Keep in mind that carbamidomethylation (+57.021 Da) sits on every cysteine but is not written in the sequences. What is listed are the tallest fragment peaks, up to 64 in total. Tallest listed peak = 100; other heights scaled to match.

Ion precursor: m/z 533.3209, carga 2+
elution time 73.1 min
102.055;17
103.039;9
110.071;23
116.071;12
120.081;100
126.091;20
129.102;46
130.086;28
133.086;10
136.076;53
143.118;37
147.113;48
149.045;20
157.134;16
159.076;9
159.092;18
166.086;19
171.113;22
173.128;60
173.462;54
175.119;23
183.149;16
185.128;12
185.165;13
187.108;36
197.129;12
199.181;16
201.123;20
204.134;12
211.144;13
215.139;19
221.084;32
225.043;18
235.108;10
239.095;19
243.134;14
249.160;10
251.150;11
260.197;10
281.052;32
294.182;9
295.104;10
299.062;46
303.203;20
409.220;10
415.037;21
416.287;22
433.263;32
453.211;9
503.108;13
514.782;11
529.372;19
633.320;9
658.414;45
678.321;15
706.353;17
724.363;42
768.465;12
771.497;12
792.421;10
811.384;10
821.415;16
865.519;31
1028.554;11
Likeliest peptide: SIPTILFFK
Posterior probability: 45%
Alternatives: SIPTLIFFK [45%]
I/L variants: identical fragment masses.
Precursor neutral mass: 1064.627 Da
Peak assignments (top candidate): 120.081 imm. F, 129.102 y_1-H2O, 130.086 y_1-NH3, 147.113 y_1, 173.128 a_2, 201.123 b_2, 294.182 y_2, 433.263 y_7²⁺, 768.465 y_6, 865.519 y_7

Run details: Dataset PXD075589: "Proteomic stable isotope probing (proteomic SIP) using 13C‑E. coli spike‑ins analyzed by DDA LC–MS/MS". Sample conditions: organism: mouse gut microbiome with Escherichia coli spike-in; material: feces peptides spiked with E. coli peptides; treatment: 13C-labeled E. coli peptide spike-in; dose: 2 atom% 13C. Enzyme used for proteolysis: trypsin. Instrument and fragmentation method: Orbitrap Fusion, HCD.